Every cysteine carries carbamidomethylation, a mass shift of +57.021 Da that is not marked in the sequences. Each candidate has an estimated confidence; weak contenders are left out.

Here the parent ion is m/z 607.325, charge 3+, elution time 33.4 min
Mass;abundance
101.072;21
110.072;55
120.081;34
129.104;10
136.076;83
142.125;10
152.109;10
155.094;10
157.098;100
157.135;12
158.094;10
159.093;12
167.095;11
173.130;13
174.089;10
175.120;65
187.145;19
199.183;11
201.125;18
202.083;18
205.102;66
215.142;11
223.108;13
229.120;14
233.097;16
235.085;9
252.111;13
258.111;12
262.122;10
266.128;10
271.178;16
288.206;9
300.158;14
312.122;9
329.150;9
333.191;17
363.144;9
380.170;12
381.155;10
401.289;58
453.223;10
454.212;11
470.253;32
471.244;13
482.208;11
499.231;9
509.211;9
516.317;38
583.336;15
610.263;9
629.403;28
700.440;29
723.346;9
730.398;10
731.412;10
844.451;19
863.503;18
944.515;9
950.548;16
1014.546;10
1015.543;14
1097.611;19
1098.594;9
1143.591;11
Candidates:
1. LTENHQFSYALDLLR (99%)
PTMs: none; Molecular formula: C82H126N22O25; Intensity explained: 52%; Bonds covered: 10 of 14; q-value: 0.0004; Observed mass: 1818.953 Da
Annotation: imm Q = 101.07 | imm H = 110.07 | imm F = 120.08 | imm Y = 136.08 | y1-NH3 = 158.09 | y1 = 175.12 | a2 = 187.15 | int(LD-CO) = 201.13 | b2 = 215.14 | int(LD) = 229.12 | int(NH) = 252.11 | int(HQ) = 266.13 | y2-NH3 = 271.18 | y2 = 288.21 | int(ALD) = 300.16 | int(ENH-H2O) = 363.14 | int(NHQ) = 380.17 | int(ENH) = 381.16 | y3 = 401.29 | int(ENHQ) = 509.21 | y4 = 516.32 | y5 = 629.40 | y6 = 700.44 | b6 = 723.35 | y7 = 863.50 | y8 = 950.55 | y9 = 1097.61
Probably co-isolated: TMNSLQEAVNFIHTGR (3+), giving b2 = 233.10 | y3 = 333.19 | y4 = 470.25 | y5 = 583.34 | y7 = 844.45 | y10 = 1143.59

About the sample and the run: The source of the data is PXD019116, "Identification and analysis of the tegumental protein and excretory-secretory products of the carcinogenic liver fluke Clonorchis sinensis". The study's record names Rattus norvegicus and Clonorchis sinensis. The sample: time: adult stage. Cleaved with trypsin. The instrument was LTQ Orbitrap Elite.